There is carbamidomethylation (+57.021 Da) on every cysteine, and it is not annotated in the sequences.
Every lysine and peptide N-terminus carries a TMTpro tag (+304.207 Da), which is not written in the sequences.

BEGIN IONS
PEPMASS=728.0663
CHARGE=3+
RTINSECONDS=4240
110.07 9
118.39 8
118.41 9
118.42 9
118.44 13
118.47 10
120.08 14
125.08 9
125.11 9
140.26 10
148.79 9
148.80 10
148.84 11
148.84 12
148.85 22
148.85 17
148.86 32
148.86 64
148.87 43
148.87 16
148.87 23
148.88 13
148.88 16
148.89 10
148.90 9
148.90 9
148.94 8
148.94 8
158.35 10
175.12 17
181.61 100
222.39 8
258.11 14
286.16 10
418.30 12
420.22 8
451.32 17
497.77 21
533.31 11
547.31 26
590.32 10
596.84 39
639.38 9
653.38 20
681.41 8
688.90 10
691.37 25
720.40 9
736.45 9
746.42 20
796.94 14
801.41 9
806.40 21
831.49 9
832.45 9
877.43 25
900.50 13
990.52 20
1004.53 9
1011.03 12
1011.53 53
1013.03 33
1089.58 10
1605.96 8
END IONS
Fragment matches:
- y1, 175.12
- y4, 420.22
- y6, 590.32
- y7, 691.37
- y8, 806.40
- y9, 877.43
- y10, 990.52
- y11, 1089.58
- b5^2, 497.77
- b6^2, 547.31
- b7^2, 596.84
- b8^2, 653.38
- b9^2, 688.90
- b10^2, 746.42
- b11^2, 796.94
- b12^2, 832.45
- b16^2, 1004.53
- b3-NH3, 720.40
- F immonium, 120.08
Best match: FREWAVVLADTAVTSGR (high)
Modifications: only the fixed ones
Elemental formula: C92[13C]7H157N25[15N]2O28
Error: -4.4 ppm
Intensity explained: 30%
Bond coverage: 10 of 16
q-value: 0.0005
Neutral mass: 2181.177 Da
Order not shown by the fragments: F1-A5, T14-G16

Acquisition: The sample under study is from Homo sapiens. Sample details: material: Merkel cell carcinoma cells. Proteins were proteolysed with trypsin. The instrument in this experiment was Orbitrap Eclipse; ions were fragmented by HCD.